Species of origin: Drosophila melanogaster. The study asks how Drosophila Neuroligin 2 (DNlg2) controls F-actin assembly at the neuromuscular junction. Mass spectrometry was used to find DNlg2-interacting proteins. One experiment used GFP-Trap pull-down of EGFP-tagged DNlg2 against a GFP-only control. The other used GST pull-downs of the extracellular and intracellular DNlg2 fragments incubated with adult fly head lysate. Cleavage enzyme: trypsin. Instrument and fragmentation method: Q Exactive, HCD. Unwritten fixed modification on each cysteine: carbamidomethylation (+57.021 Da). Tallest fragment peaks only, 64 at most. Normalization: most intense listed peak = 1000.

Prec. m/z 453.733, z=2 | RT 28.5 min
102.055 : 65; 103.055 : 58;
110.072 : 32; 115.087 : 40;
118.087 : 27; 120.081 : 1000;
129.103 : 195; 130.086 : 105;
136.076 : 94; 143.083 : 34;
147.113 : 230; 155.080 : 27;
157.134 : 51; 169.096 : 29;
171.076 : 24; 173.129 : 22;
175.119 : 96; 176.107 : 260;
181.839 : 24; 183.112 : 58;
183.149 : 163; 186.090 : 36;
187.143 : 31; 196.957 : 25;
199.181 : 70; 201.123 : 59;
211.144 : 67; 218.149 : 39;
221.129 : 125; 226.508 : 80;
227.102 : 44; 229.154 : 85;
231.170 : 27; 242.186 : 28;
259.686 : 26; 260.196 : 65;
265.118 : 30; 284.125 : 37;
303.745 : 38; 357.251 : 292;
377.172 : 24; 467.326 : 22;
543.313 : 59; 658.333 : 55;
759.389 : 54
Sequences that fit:
1. FTDGEPLK	0.99
Chemical formula: C41H63N9O14
Calculated monoisotopic mass: 905.4494 Da
Share of listed intensity explained: 64%
From protein: Uninflatable, isoform C (uif, E1JHA6)
Position in protein: 1670-1677
Species: Drosophila melanogaster
Observed mass: 905.451 Da
Peak identities:
- y_1+, 147.11
- y_2+, 260.20
- y_3+, 357.25
- y_5+, 543.31
- y_6+, 658.33
- y_7+, 759.39
- y_1-H2O+, 129.10
- y_1-NH3+, 130.09
- y_2-H2O+, 242.19
- a_2+, 221.13
- internal-PL-CO, 183.15
- internal-PL, 211.14
- internal-EP, 227.10
- internal-GEP, 284.13
- imm. E, 102.06
- imm. F, 120.08